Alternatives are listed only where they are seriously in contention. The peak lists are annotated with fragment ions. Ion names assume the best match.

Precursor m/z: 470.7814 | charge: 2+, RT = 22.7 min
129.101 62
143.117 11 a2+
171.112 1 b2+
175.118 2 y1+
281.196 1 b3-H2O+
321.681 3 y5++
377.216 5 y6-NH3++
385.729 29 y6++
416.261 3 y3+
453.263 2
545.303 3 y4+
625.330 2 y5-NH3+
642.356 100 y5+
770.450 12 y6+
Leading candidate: GIKPEQLR
Est. probability: 0.99
Close rivals: none
Formula: C41H73N13O12
Calculated monoisotopic mass: 939.5502 Da
Error: -2.0 ppm
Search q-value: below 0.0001
Measured neutral mass: 939.548 Da

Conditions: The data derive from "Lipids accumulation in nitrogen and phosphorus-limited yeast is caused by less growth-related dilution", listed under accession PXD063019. Species in the dataset: Yarrowia lipolytica and Rhodotorula toruloides. Conditions of this sample: strain: IFO0880; material: cells; method: label-free data-dependent acquisition, Orbitrap Fusion Lumos. The digest was prepared with trypsin. Fragmentation by HCD.